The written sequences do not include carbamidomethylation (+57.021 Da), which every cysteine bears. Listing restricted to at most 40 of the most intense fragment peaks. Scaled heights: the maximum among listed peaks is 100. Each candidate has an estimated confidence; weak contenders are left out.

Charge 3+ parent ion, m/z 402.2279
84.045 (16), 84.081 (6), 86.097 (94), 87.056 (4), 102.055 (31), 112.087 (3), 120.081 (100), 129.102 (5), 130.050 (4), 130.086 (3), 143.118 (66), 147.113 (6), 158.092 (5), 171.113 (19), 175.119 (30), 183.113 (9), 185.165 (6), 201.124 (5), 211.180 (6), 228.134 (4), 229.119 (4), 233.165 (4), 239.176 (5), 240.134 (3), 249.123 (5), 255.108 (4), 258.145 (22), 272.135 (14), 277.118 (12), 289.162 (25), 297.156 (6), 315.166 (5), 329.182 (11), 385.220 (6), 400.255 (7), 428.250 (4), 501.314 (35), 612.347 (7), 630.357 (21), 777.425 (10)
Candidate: AVSGLFEVLNR
ID confidence: confident
Also possible: nothing close
Elemental formula: C54H89N15O16
Theoretical neutral mass: 1203.6612 Da
Mass error: +0.6 ppm
Explained intensity: 89%
Backbone bonds with an ion: 8 of 10
Organism: Aliivibrio salmonicida
Observed mass: 1203.662 Da
Residues the ladder does not order: A1-V2, V8-L9
Labelled peaks:
84.045	immonium E-H2O
86.097	immonium L/I
87.056	immonium N
102.055	immonium E
112.087	immonium R-NH3
120.081	immonium F
143.118	a2
158.092	y1-NH3
171.113	b2
175.119	y1
201.124	int. EV-CO
228.134	int. LN
229.119	int. EV
240.134	b3-H2O
249.123	int. FE-CO
258.145	b3
272.135	y2-NH3
277.118	int. FE
289.162	y2
297.156	b4-H2O
315.166	b4
385.220	y3-NH3
400.255	a5
428.250	b5
501.314	y4
612.347	y5-H2O
630.357	y5
777.425	y6

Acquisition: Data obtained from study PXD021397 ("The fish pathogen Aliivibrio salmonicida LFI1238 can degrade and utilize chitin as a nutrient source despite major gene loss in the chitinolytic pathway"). The biological material was derived from Aliivibrio salmonicida LFI1238. Experimental condition: strain: LFI1238; medium: minimal medium with 1% beta-chitin as sole carbon source; time: mid-exponential phase. Protease for the digest: trypsin. Measured on Q Exactive (HCD).